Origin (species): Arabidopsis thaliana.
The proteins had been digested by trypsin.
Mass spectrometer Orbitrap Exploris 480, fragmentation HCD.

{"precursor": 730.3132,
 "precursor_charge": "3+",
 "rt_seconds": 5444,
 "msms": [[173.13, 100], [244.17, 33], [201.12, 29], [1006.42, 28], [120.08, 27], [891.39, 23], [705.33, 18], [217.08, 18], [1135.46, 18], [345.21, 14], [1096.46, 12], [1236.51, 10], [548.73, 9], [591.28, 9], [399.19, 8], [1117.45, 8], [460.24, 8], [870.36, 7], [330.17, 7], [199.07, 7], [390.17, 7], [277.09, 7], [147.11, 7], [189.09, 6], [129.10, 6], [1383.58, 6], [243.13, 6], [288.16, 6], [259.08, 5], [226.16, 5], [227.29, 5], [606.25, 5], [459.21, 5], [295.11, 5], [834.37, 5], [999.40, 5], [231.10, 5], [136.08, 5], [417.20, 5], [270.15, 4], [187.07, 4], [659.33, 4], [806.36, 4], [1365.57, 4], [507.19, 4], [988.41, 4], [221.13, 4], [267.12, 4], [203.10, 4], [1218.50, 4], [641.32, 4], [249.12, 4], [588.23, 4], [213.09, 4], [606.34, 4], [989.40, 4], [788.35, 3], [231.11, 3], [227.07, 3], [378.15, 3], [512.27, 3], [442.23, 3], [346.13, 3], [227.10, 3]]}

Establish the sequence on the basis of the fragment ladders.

For precursor m/z 730.3132 and charge 3+: neutral mass 2187.918 Da.

We read the y series from the C-terminus, starting from water plus a proton (19.018):
y1 147.11: +128.09 = K
y2 244.17: +97.06 = P
y3 345.21: +101.04 = T
y4 460.24: +115.03 = D
y5 591.28: +131.04 = M
y6 705.33: +114.05 = N
y7 834.37: +129.04 = E
y8 891.39: +57.02 = G
y9 1006.42: +115.03 = D
y10 1135.46: +129.04 = E
y11 1236.51: +101.05 = T
y12 1383.58: +147.07 = F
Between the last y ion and the whole peptide (MH+): 805.35 = a gap that this step does not resolve

b-ion series, N-terminus onward, starting at 1.007 (a proton):
b2 201.12: +200.11 = possibly L/I + S, or T + V (order not shown)
b3 288.16: +87.04 = S
b4 417.20: +129.04 = E
b6 659.33: +242.13 = possibly E + L/I, or K + N (order not shown)
b7 806.36: +147.03 = M(+15.99)

These singly charged ions give only part of the sequence: [gap 200.11]SE[gap 242.13]M[+15.9949]FTEDGENMDTPK.

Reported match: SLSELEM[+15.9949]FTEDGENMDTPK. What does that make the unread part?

200.11: SL, 200.116 by calculation
242.13: LE, 242.127 by calculation
Whole peptide: calculated 2187.919 Da, measured 2187.918.

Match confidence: 0.99
What each peak is:
173.13 → a2
244.17 → y2
201.12 → b2
1006.42 → y9
120.08 → imm. F
891.39 → y8
705.33 → y6
217.08 → int SE
1135.46 → y10
345.21 → y3
1236.51 → y11
591.28 → y5
399.19 → b4-18
1117.45 → y10-18
460.24 → y4
330.17 → int LSE
199.07 → int SE-18
390.17 → int LEM[+15.9949]
277.09 → int EM[+15.9949]
147.11 → y1
189.09 → int SE-28
129.10 → y1-18
1383.58 → y12
243.13 → int EL
288.16 → b3
259.08 → int EM[+15.9949]-18
226.16 → y2-18
459.21 → int SELE
295.11 → int M[+15.9949]F
834.37 → y7
231.10 → int TE
417.20 → b4
270.15 → b3-18
187.07 → int GE
659.33 → b6
806.36 → b7
1365.57 → y12-18
988.41 → y9-18
221.13 → int FT-28
267.12 → int M[+15.9949]F-28
203.10 → int TE-28
1218.50 → y11-18
641.32 → b6-18
249.12 → int FT
213.09 → int TE-18
989.40 → y9-17
788.35 → b7-18
231.11 → int FT-18
512.27 → b5-18
442.23 → y4-18
346.13 → int TED